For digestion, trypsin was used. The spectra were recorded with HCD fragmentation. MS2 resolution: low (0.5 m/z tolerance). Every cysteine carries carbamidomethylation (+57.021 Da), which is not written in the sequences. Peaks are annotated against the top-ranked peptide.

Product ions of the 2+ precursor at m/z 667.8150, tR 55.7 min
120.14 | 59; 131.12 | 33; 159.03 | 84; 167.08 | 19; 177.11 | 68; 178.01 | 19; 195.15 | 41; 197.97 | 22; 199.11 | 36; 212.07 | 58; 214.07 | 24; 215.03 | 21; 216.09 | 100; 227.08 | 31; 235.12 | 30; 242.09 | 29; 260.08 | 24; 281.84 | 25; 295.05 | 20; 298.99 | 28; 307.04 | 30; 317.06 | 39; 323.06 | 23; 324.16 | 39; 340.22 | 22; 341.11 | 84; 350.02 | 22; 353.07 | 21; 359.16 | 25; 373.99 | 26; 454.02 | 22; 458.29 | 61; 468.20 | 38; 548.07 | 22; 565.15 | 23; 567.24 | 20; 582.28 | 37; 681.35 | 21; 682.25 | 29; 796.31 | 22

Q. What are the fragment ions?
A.
120.14	immonium F
177.11	y2
195.15	b2-NH3
212.07	b2
323.06	b3-H2O
324.16	b3-NH3
341.11	b3
454.02	b4
565.15	b5-NH3
582.28	b5
681.35	b6
796.31	b7

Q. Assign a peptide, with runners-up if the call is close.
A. NPELQVDFGTGTG
P(correct): 0.99

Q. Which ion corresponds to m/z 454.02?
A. The signal at m/z 454.02 is annotated b4: the first 4 residues (NPEL), charge 1+.

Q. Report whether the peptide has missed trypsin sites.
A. The peptide contains none.

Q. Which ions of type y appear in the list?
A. y2.